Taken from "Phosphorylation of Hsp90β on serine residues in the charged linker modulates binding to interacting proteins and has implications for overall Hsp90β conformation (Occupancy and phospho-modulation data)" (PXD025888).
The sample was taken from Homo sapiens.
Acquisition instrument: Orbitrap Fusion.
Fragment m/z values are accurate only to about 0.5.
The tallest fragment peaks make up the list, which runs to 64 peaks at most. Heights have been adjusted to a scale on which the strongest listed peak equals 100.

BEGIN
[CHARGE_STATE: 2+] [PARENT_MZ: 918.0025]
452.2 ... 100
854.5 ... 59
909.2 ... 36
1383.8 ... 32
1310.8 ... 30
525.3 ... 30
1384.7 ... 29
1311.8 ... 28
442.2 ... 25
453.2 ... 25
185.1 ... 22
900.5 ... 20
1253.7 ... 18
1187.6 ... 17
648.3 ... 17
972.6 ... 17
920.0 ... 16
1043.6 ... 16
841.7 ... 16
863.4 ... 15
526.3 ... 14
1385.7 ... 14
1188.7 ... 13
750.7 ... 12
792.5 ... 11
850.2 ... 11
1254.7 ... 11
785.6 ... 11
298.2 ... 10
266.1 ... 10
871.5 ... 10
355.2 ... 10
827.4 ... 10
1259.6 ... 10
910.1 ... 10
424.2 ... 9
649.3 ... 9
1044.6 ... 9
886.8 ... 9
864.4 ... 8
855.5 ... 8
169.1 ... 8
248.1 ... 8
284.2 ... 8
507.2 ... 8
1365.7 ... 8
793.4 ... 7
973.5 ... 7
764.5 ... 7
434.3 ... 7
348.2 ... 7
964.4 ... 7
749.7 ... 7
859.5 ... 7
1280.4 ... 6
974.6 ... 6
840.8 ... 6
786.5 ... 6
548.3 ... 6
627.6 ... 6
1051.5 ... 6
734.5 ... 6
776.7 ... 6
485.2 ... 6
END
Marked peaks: 284.2 [y2 +EK[Label:13C(6)15N(2)]]; 355.2 [y3 +A]; 452.2 [y4 +P]; 648.3 [y6 +PV]; 871.5 [y8 +SK[Label:13C(6)15N(2)]]; 972.6 [y9 +T]; 1043.6 [y10 +A]; 1253.7 [y12 +PL]; 627.6 [y12++]; 1310.8 [y13 +G]; 785.6 [y16++ +GSD]; 850.2 [y17++ +E]; 266.1 [b2 +K[Label:13C(6)15N(2)]E]; 525.3 [b5 +GSD]; 792.5 [b8 +GPL]; 863.4 [b9 +A]; 964.4 [b10 +T]; 1051.5 [b11 +S]; 1187.6 [b12 +K[Label:13C(6)15N(2)]]; 1383.8 [b14 +PV]; 434.3 [y4-H2O]; 854.5 [y8-NH3]; 248.1 [b2-H2O]; 507.2 [b5-H2O]; 1365.7 [b14-H2O]; 764.5 [a8]; 909.2 [precursor-H2O++]; 453.2 [y4 isotope]; 526.3 [b5 isotope]; 649.3 [y6 isotope]; 793.4 [b8 isotope]; 855.5 [y8-NH3 isotope]; 864.4 [b9 isotope]; 973.5 [y9 isotope]; 1044.6 [y10 isotope]; 1188.7 [b12 isotope]; 1254.7 [y12 isotope]; 1311.8 [y13 isotope]; 1384.7 [b14 isotope]
First choice: K[Label:13C(6)15N(2)]EGSDGPLATSK[Label:13C(6)15N(2)]PVPAEK[Label:13C(6)15N(2)] [very high, 99%]
Modified residues: a heavy SILAC label on K1, a heavy SILAC label on K12 and a heavy SILAC label on K18 | Formula: C60[13C]18H131N15[15N]6O28 | Calculated mass: 1833.9898 Da | Explained intensity: 72% | Cleavages seen: 12 of 17 | Organism: Homo sapiens | Measured neutral mass: 1833.990 Da | Order not shown by the fragments: G3-D5, P7-L8, P13-V14, E17-K18